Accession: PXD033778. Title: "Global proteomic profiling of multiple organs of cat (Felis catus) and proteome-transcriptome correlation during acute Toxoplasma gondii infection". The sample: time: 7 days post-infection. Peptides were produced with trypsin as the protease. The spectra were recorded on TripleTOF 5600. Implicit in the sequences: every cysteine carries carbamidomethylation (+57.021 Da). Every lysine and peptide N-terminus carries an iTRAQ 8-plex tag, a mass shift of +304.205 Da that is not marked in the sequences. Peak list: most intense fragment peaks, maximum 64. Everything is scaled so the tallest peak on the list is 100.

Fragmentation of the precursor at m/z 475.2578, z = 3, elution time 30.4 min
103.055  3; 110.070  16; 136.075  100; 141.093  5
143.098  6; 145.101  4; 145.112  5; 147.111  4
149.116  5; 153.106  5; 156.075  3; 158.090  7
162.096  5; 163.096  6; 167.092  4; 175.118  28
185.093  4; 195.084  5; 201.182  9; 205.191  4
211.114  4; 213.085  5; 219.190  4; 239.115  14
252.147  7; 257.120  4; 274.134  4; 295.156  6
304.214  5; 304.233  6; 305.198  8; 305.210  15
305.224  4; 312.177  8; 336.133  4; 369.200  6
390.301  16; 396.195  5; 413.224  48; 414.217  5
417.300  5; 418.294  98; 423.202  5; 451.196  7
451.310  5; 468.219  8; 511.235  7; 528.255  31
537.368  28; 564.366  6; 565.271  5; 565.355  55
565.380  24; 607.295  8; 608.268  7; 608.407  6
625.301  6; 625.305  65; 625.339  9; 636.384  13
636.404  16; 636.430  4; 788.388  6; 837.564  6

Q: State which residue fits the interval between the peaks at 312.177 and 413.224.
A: A difference of 101.047 is observed; it matches threonine (T), residue mass 101.048.

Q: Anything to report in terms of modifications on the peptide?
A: No, none.

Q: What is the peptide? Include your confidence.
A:
1. LFAYPDTHR 0.99

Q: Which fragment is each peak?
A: immonium Y 136.08 | b1 418.29 | y5 625.31 | b2 565.36 | y3 413.22 | y4 528.26 | a2 537.37 | y1 175.12 | a1 390.30 | immonium H 110.07 | b3 636.40 | cleaved tag 305.21 | int(TH) 239.12 | b8^2 625.34 | y2 312.18 | y5-H2O 607.30 | y4-NH3 511.24 | y5-NH3 608.27 | y1-NH3 158.09 | y2-NH3 295.16 | a3 608.41 | y3-NH3 396.20 | int(PD) 213.09 | int(PD-CO) 185.09

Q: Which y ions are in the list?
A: y1, y2, y3, y4 and y5.

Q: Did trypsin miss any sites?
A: Zero.